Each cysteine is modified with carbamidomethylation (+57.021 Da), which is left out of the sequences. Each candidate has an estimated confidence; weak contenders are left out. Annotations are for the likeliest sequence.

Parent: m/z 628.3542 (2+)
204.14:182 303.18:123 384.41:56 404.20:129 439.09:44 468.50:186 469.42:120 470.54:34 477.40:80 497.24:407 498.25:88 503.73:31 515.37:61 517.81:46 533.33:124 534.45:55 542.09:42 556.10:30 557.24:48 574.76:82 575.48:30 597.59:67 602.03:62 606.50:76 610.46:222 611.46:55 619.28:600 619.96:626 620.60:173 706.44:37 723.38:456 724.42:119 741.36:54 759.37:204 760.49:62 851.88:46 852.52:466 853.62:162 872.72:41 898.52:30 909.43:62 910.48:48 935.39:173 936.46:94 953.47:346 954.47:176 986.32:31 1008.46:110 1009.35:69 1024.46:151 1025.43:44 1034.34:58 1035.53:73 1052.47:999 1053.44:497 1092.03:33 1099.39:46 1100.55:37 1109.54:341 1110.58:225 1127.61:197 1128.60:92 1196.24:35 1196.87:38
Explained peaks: y2 = 204.14 | y3 = 303.18 | y4 = 404.20 | b8^2 = 477.40 | b4 = 497.24 | b4+i = 498.25 | y5-H2O = 515.37 | y5 = 533.33 | y5+i = 534.45 | precursor-H2O^2 = 619.28 | b6-NH3 = 706.44 | b6 = 723.38 | b6+i = 724.42 | y7-H2O = 741.36 | y7 = 759.37 | y7+i = 760.49 | b7 = 852.52 | b7+i = 853.62 | b8-H2O = 935.39 | b8 = 953.47 | b8+i = 954.47 | b9-NH3 = 1035.53 | b9 = 1052.47 | b9+i = 1053.44 | b10 = 1109.54 | b10+i = 1110.58
Interpretation: RLNLPEETVGK
Chance of being right: 99%
Theoretical neutral mass: 1254.6932 Da | Species: Oryza sativa | Residues whose order the peaks leave open: R1-L4, P5-E6

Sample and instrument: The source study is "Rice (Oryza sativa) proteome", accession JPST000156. Sampled organism(s): Oryza sativa. Recorded for this sample: material: undifferentiated cultured cells; extract: tryptic digest; fraction: IEF fraction 4. The proteins were cleaved with trypsin. The mass spectrometer used for acquisition was LTQ Orbitrap. Low-resolution MS/MS; allow 0.5 m/z on fragment masses.